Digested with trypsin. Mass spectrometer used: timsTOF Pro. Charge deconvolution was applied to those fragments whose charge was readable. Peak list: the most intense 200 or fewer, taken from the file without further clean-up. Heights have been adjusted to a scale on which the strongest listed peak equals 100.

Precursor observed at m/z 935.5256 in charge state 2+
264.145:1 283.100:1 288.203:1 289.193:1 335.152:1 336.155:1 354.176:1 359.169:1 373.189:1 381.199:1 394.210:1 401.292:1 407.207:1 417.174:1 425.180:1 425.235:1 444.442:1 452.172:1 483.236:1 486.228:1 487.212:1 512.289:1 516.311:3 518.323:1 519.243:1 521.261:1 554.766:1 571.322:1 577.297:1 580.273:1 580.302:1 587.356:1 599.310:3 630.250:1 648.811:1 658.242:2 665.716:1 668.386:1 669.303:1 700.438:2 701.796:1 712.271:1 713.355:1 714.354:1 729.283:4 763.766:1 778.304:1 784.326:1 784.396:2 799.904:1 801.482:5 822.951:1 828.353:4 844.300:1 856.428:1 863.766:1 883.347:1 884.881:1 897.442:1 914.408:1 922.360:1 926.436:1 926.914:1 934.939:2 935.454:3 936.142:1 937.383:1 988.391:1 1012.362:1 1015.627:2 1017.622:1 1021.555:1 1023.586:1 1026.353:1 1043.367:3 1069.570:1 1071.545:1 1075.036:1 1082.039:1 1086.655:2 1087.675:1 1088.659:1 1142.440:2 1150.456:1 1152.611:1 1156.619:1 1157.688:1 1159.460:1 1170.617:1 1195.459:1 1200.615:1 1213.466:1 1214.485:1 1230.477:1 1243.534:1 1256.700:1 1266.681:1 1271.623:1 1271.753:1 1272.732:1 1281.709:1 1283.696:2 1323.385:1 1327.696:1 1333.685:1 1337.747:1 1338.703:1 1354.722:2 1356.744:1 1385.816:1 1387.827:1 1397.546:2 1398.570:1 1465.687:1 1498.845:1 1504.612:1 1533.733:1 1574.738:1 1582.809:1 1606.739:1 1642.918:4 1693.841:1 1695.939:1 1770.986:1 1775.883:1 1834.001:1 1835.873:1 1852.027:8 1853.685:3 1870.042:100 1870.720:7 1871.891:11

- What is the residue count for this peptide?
  17 residues long.

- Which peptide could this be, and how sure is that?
  VQSGNINAAK[hydroxyisobutyryl]TIADIIR (90%)

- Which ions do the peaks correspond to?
  1870.042 [precursor] | 801.482 [y7] | 1642.918 [y15] | 599.310 [b6] | 516.311 [y4] | 1015.627 [y8] | 784.396 [b8] | 1086.655 [y9] | 1283.696 [b12] | 1354.722 [b13] | 700.438 [y6] | 288.203 [y2] | 587.356 [y5] | 1770.986 [y16] | 1069.570 [b10] | 1157.688 [y10] | 713.355 [b7] | 571.322 [a6] | 1170.617 [b11] | 1266.681 [b12-NH3] | 577.297 [b11-NH3(2+)] | 1271.753 [y11] | 486.228 [b5] | 401.292 [y3] | 1152.611 [b11-H2O] | 354.176 [b4-H2O] | 1498.845 [y13] | 1695.939 [b16]

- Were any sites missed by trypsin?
  There are none.